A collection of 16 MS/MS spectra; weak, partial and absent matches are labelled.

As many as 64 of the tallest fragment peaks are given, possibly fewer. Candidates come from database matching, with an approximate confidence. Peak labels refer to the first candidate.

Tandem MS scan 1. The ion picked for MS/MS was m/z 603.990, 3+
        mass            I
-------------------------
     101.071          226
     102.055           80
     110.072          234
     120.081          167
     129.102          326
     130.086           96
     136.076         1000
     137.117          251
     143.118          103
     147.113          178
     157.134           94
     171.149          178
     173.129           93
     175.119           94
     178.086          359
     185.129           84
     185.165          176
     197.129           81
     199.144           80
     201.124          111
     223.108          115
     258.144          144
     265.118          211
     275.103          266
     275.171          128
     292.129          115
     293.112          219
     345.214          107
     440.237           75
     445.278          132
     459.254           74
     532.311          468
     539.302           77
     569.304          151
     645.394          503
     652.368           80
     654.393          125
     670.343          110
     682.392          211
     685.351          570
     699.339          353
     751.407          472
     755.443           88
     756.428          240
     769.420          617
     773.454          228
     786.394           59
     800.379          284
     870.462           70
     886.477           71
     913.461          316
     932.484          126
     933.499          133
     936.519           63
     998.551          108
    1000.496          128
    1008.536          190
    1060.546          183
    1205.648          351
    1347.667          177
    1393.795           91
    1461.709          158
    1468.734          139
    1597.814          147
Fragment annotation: y6 699.339, y12 1347.667, y13 1461.709, y14 1597.814, b9 998.551, y1-H2O 137.117, a2 185.165, immonium H 110.072
Likeliest peptide: VIK[+8.0142]NPVSDHLPVGC[+57.0215]MK[+8.0142]
Conf.: 55%

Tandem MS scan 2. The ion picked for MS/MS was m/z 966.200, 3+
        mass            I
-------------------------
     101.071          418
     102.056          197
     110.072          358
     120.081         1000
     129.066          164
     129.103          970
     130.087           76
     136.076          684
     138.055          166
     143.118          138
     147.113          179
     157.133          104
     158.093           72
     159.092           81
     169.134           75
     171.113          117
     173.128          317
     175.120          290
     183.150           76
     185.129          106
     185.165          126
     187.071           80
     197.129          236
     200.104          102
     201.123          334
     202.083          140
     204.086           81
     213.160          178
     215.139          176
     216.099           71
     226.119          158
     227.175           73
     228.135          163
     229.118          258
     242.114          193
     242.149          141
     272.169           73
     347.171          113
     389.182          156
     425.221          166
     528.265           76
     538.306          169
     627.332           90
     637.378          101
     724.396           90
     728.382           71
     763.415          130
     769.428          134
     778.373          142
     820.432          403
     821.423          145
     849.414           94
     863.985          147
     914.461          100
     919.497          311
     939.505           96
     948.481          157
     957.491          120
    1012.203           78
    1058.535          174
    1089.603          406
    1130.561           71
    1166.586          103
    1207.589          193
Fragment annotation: y1 175.120, y2 272.169, y6 763.415, y7 820.432, y8 919.497, y10 1089.603, b2 229.118, b5 528.265, b6 627.332, b7 728.382, y1-NH3 158.093, a1 102.056, a2 201.123, internal PPMV 425.221, internal PPMVI 538.306, internal PPMVIV 637.378, immonium Q 101.071, immonium Y 136.076
Likeliest peptide: EVVEAVTIVETPPMVIVGIVGYVQTPR picked at isotope +1
Conf.: 90%
Calculated monoisotopic mass: 2894.5827 Da
Intensity explained: 35%

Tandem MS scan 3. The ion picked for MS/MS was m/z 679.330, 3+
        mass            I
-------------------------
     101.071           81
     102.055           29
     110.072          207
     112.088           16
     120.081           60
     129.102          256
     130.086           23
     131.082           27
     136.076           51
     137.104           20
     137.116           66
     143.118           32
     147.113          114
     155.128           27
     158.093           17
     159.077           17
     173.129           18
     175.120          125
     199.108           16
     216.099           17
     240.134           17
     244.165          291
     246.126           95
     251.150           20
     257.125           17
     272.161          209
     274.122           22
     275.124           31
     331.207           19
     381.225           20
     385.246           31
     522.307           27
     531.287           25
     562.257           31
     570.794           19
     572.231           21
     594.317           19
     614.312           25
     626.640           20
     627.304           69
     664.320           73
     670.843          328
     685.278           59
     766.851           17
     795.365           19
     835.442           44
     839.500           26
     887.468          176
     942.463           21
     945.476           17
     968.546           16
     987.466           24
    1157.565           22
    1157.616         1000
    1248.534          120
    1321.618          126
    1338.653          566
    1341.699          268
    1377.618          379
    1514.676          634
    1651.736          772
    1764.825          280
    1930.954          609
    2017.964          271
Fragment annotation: y1 175.120, y3 331.207, y5 531.287, y8 887.468, y13 1377.618, y14 1514.676, y15 1651.736, y16 1764.825, y17(3+) 626.640, b1 159.077, b2 272.161, b3 385.246, b4 522.307, y1-NH3 158.093, a1 131.082, a2 244.165, immonium E 102.055, immonium H 110.072, immonium R-NH3 112.088
Likeliest peptide: [+57.0215]-TLIHHGC[+57.0215]GTDAERAEVGR
Conf.: 80%

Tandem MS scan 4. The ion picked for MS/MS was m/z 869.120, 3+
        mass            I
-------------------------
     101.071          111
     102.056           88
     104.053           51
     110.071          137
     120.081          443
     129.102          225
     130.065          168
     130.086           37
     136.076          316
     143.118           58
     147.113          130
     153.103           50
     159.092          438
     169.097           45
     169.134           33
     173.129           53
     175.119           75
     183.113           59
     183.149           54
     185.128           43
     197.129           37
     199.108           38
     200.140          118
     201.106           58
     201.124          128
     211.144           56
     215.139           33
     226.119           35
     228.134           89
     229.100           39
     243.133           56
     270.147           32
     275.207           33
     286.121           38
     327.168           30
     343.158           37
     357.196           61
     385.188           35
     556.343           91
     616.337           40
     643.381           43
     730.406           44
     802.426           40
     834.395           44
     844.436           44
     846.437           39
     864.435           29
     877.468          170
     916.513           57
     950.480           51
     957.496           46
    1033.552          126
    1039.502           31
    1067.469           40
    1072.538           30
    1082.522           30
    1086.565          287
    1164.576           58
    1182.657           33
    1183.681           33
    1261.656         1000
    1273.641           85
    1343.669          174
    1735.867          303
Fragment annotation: y1 147.113, y5 556.343, y6 643.381, y7 730.406, y8 877.468, y10 1033.552, y12 1261.656, b7 844.436, b9 1086.565, b11 1343.669, b15(2+) 864.435, y1-H2O 129.102, y1-NH3 130.086, y7-NH3(2+) 357.196, internal AP 169.097, internal VP-CO 169.134, internal PL-CO 183.149, internal AL 185.128, internal VP 197.129, internal PM-CO 201.106, internal PL 211.144, internal LE-CO 215.139, internal PM 229.100, internal LE 243.133, internal PMG 286.121, internal SSPA 343.158, internal PMGV 385.188, immonium Q 101.071, immonium E 102.056, immonium M 104.053, immonium H 110.071, immonium F 120.081, immonium Y 136.076, immonium W 159.092
Likeliest peptide: FHSVPLYLEWAPMGVFSSPALQK picked at isotope +1
Conf.: 90%
Calculated monoisotopic mass: 2603.3247 Da
Intensity explained: 71%

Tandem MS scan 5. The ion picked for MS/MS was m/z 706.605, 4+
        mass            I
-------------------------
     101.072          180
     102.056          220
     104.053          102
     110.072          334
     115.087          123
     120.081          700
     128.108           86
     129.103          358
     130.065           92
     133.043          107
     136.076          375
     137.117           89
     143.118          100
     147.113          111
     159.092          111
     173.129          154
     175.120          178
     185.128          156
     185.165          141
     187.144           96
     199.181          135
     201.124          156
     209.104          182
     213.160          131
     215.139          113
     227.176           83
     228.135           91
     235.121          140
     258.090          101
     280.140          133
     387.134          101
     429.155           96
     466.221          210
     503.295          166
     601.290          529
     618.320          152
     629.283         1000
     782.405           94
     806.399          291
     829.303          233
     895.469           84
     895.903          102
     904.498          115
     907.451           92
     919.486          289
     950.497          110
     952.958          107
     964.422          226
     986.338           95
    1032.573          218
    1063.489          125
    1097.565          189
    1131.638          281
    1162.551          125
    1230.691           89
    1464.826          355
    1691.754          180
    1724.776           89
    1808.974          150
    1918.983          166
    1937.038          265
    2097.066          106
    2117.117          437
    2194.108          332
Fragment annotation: y1 175.120, y4 503.295, y5 618.320, y7 806.399, y8 919.486, y9 1032.573, y10 1131.638, y11 1230.691, y13 1464.826, y16(2+) 904.498, y17 1937.038, y18 2097.066, y19 2194.108, y19(2+) 1097.565, b2 209.104, b3 280.140, b4 466.221, b5 629.283, b14 1691.754, y5-NH3 601.290, internal VL-CO 185.165, internal TL-CO 187.144, internal LL-CO 199.181, internal VL 213.160, internal TL 215.139, internal LL 227.176, internal PH 235.121, internal PC[+57.0215] 258.090, internal PC[+57.0215]E 387.134, immonium E 102.056, immonium H 110.072, immonium C(cam) 133.043, immonium Y 136.076, immonium W 159.092
Likeliest peptide: HAAWYPC[+57.0215]ETLEPHVVLLTSDNTIR picked at isotope +1
Conf.: 99%
Calculated monoisotopic mass: 2821.3857 Da
Intensity explained: 61%
Taxon: Gallus gallus

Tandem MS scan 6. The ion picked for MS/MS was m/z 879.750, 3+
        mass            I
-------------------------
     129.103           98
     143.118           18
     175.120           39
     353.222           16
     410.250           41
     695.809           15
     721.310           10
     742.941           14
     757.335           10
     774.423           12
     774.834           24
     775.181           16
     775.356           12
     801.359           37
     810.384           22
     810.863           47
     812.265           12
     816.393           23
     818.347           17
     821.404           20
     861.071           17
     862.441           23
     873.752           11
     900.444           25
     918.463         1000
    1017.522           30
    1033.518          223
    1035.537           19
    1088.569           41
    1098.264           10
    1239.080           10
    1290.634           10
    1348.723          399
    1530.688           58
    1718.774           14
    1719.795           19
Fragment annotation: y1 175.120, y9 821.404, y10 918.463, y11 1017.522, y12 1088.569, b16(2+) 695.809, b18(2+) 774.834, b20 1718.774, y10-H2O 900.444, b18-H2O 1530.688, b19-H2O(2+) 801.359, precursor-NH3(3+) 873.752
Likeliest peptide: KVDSPGSGSGTEGSGSSAAVPGSSGVGTTR picked at isotope +1
Conf.: 60%

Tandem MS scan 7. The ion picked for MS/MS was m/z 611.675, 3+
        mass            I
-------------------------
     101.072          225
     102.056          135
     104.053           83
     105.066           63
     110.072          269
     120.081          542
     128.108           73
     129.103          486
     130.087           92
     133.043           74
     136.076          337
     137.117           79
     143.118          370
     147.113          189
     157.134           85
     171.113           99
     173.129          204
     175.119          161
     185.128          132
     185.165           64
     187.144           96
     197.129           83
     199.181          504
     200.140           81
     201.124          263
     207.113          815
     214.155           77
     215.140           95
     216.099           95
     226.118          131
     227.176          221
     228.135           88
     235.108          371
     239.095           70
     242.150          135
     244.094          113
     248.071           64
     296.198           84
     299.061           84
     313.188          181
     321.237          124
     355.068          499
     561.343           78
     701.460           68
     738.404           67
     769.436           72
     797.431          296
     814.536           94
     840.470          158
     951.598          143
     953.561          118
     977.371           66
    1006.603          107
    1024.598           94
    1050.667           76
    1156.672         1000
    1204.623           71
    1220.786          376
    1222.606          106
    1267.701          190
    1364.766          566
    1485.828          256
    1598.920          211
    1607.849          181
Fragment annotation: y1 147.113, y10 1156.672, y13 1485.828, y14 1598.920, b2 235.108, y1-H2O 129.103, y1-NH3 130.087, y11-H2O 1267.701, a2 207.113, immonium Q 101.072, immonium E 102.056, immonium F 120.081
Likeliest peptide: SFLSLEPQLQSTVQKK
Conf.: 55%

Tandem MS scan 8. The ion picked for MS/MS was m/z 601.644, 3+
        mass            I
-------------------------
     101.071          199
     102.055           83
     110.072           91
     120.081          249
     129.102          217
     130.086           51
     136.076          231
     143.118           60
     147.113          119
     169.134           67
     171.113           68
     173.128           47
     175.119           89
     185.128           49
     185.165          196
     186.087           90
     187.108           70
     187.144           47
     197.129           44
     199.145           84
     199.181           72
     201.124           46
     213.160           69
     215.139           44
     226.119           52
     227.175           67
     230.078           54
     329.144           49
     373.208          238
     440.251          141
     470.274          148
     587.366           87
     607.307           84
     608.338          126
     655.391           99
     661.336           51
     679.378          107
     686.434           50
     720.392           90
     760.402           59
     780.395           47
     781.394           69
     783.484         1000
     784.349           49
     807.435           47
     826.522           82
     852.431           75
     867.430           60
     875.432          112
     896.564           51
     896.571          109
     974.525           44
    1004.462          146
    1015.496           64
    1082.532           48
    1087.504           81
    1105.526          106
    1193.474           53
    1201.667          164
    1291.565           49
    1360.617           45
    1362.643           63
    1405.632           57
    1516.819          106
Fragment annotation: y1 147.113, y3 373.208, y3(2+) 187.108, y5 607.307, y6 720.392, y7 867.430, b4 440.251, b6 608.338, b7 679.378, b8 807.435, b10 1082.532, y1-H2O 129.102, y1-NH3 130.086, y9-H2O 1105.526, a2 171.113, immonium Q 101.071, immonium E 102.055, immonium F 120.081
Likeliest peptide: TPQIPAAQQM[+15.9949]LSFPEK picked at isotope +1
Conf.: 99%
Calculated monoisotopic mass: 1800.9080 Da
Intensity explained: 32%
Taxon: Gallus gallus

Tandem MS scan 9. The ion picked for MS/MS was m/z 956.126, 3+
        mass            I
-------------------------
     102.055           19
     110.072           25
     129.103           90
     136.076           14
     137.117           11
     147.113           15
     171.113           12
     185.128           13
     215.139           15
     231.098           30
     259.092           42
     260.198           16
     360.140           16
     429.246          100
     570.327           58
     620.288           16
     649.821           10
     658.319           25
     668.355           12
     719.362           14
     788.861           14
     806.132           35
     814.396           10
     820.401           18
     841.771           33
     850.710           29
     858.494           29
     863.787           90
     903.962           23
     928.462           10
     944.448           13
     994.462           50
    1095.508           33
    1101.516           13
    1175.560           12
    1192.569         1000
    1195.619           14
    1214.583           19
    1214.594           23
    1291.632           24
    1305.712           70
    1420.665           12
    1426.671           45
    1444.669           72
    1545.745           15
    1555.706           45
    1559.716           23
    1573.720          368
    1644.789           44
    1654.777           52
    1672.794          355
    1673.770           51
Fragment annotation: y1 147.113, y5 620.288, y6 719.362, y7 820.401, y9 994.462, y10 1095.508, y11 1192.569, y12 1291.632, y13 1420.665, b2(2+) 129.103, b9 1101.516, b10 1214.594, b11(2+) 658.319, b12 1444.669, b13 1573.720, b14 1672.794, y11-NH3 1175.560, b11-NH3(2+) 649.821, b12-H2O 1426.671, b13-H2O 1555.706, b14-H2O 1654.777, a14 1644.789, internal LT 215.139, internal TE 231.098, internal EE 259.092, internal TEE 360.140, immonium E 102.055
Likeliest peptide: KKQAEEEEELTEEVPTSSTVENTEK picked at isotope +2
Conf.: 99%
Calculated monoisotopic mass: 2863.3458 Da
Intensity explained: 77%
Taxon: Gallus gallus

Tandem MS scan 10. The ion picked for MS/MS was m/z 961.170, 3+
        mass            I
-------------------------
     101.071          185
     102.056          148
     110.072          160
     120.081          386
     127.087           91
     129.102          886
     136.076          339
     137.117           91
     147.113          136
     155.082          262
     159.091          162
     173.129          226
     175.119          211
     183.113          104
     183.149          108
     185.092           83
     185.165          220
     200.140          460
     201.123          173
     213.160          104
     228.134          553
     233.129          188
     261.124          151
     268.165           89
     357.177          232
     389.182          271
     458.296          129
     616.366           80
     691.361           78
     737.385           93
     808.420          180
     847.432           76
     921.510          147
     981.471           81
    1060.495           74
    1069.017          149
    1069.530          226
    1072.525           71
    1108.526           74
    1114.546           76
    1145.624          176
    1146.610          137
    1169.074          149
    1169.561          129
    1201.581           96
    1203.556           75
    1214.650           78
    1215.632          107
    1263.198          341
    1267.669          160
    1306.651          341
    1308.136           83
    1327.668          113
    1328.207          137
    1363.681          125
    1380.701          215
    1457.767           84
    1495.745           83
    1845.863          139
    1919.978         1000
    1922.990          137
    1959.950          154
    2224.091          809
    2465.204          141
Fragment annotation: y1 175.119, y7 737.385, y8 808.420, y9 921.510, y21(2+) 1114.546, y23(2+) 1201.581, y25(2+) 1306.651, b2 155.082, b3 268.165, b18 1845.863, a2 127.087, immonium Q 101.071, immonium H 110.072, immonium F 120.081
Likeliest peptide: GPLPLSSQHRGDADQATNILASFGLSAR picked at isotope +2
Conf.: 90%
Calculated monoisotopic mass: 2878.4686 Da
Intensity explained: 20%

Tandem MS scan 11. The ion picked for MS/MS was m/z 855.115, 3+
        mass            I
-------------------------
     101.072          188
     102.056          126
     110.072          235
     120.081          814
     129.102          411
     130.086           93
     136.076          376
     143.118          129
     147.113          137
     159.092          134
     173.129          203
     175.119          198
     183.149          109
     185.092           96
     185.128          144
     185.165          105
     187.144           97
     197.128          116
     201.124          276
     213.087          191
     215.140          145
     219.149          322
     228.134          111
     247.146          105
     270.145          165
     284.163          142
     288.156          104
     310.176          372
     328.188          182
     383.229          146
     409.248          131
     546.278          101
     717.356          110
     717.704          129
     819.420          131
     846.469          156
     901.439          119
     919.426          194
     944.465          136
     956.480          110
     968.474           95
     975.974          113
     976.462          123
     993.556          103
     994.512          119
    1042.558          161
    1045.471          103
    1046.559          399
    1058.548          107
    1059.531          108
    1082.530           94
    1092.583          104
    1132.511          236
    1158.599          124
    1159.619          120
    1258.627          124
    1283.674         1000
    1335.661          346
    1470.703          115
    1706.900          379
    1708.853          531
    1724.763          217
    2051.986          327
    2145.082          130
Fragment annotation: y1 147.113, y9 1046.559, y11 1258.627, y13 1470.703, y22(2+) 1158.599, b2 247.146, b10 993.556, y1-H2O 129.102, y1-NH3 130.086, y20-NH3 2145.082, a2 219.149, immonium Q 101.072, immonium H 110.072, immonium F 120.081
Likeliest peptide: VFGPTIVAHAVPDPDPMTLLQDTK picked at isotope +1
Conf.: 80%

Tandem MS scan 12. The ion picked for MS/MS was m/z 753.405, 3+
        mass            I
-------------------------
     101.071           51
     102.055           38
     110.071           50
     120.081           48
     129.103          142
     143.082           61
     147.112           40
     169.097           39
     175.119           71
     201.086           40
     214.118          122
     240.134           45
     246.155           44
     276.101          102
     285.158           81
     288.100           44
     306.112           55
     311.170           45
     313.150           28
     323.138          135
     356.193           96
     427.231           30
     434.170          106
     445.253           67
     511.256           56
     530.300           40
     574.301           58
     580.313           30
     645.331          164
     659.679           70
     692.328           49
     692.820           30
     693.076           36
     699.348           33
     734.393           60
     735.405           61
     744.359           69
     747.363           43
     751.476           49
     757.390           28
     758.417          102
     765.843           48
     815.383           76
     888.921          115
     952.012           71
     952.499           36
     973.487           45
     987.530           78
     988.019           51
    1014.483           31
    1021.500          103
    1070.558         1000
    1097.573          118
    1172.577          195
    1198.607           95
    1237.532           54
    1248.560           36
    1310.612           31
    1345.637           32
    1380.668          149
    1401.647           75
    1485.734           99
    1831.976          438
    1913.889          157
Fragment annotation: y11 1097.573, y18 1831.976, y19(2+) 952.012, y20(2+) 987.530, b2 143.082, b3 214.118, b4 285.158, b5 356.193, b6 427.231, internal AAP 240.134, internal AAAP 311.170, immonium E 102.055, immonium H 110.071
Likeliest peptide: AAAAAAPTGTELK[+8.0142]PATAPPHGSPR[+10.0083]
Conf.: 90%
Calculated monoisotopic mass: 2257.1934 Da
Intensity explained: 22%
Taxon: Gallus gallus

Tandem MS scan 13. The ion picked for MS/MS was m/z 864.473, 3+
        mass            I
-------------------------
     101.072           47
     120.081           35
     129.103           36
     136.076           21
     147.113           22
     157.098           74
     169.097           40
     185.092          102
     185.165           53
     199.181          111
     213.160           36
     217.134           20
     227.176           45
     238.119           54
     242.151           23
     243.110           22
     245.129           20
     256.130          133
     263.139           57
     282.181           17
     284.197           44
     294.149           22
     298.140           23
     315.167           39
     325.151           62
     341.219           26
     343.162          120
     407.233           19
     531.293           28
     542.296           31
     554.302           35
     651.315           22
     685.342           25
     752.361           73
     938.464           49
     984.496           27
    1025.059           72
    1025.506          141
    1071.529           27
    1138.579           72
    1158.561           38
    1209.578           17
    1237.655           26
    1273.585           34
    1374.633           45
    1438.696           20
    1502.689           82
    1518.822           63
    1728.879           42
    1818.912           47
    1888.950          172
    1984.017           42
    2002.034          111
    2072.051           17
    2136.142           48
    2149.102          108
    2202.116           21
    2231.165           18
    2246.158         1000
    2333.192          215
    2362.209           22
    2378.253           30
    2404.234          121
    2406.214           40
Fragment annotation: y1 147.113, y6 651.315, y7 752.361, y9 938.464, y11 1138.579, y12 1237.655, y15 1518.822, y20(2+) 1025.059, y21 2136.142, y23 2378.253, b2 213.160, b3 341.219, b5 542.296, y1-H2O 129.103, a2 185.165, immonium Q 101.072, immonium F 120.081
Likeliest peptide: VLQNSPAFSKPALVLSSVTSQGMTK picked at isotope +1
Conf.: 99%
Calculated monoisotopic mass: 2589.3836 Da
Intensity explained: 17%

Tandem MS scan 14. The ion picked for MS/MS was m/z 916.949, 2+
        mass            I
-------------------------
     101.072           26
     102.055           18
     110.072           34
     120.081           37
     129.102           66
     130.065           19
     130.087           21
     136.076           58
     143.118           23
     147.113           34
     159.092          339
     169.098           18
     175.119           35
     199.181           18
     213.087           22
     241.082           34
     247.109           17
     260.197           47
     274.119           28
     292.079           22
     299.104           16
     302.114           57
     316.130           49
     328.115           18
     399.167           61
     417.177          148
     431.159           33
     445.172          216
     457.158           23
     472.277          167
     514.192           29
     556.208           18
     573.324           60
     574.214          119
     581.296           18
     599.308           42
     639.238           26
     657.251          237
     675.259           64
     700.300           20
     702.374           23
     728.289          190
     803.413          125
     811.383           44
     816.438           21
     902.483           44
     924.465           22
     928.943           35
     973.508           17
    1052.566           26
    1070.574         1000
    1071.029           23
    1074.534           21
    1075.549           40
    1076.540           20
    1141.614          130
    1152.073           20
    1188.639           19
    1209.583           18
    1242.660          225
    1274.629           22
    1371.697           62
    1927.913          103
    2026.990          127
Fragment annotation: y1 175.119, y7 816.438, y9 1076.540, y11-H2O 1274.629, immonium E 102.055
Likeliest peptide: TGRPESELM[+15.9949]ALEDGRR
Conf.: 20%
Next best: C[+57.0215]MVEAWSLLQQHTTK picked at isotope +1, 10%

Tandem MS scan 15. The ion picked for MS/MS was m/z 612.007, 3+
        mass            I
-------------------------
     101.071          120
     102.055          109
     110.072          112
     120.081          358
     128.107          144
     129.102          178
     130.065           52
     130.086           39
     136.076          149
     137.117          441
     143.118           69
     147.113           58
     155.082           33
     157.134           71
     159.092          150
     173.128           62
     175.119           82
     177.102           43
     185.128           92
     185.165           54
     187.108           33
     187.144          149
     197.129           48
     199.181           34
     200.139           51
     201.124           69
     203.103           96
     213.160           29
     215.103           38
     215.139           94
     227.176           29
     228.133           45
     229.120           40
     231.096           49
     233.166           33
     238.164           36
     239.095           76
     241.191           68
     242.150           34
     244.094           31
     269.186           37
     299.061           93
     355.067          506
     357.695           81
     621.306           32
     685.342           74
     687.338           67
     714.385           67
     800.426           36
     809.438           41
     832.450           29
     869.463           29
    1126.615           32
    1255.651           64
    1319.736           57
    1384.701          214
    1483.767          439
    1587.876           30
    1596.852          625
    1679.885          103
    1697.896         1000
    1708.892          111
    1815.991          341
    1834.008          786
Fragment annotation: y1 185.128, y5 714.385, y5(2+) 357.695, y9 1126.615, y10 1255.651, y11 1384.701, y13 1596.852, y14 1697.896, b2 238.164, b13 1483.767, y14-H2O 1679.885, precursor 1834.008, immonium E 102.055, immonium F 120.081
Likeliest peptide: K[+8.0142]TIVEELLADSEFR[+10.0083]R[+10.0083]
Conf.: 95%
Calculated monoisotopic mass: 1832.9990 Da
Intensity explained: 48%
Taxon: Gallus gallus

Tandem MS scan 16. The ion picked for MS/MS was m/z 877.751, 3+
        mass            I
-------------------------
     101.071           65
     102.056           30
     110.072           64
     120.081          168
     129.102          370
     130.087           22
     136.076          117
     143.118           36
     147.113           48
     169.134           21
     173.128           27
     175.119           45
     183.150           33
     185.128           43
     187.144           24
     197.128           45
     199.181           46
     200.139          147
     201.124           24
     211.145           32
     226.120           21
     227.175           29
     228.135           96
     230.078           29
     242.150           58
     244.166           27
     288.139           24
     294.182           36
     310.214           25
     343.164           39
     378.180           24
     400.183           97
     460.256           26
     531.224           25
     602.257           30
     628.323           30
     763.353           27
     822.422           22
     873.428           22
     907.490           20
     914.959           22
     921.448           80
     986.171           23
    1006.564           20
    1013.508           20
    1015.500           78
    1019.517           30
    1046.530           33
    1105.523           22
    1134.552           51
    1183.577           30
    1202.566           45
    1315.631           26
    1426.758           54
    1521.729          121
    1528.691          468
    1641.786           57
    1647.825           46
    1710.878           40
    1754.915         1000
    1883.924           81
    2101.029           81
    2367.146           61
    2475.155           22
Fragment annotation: y1 147.113, y2 294.182, y3(2+) 197.128, y12 1528.691, y13 1641.786, y17(2+) 1015.500, y18 2101.029, y21(2+) 1202.566, y22 2475.155, b2 228.135, b3 343.164, b4 400.183, b5 531.224, b6 602.257, y1-NH3 130.087, a1 129.102, a2 200.139, internal LP-CO 183.150, internal AL 185.128, internal LL-CO 199.181, internal LP 211.145, internal LL 227.175, internal GAL 242.150, immonium Q 101.071, immonium E 102.056, immonium F 120.081
Likeliest peptide: [+57.0215]-VADGMAFGALLPC[+57.0215]EEC[+57.0215]KGQFVFK
Conf.: 85%
Calculated monoisotopic mass: 2630.2331 Da
Intensity explained: 48%
Taxon: Gallus gallus

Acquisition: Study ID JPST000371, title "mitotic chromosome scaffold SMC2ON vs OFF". Organism: Gallus gallus. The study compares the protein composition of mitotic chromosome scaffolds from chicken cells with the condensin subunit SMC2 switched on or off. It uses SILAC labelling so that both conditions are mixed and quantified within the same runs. The proteins were cleaved with trypsin. MS instrument: LTQ Orbitrap Velos.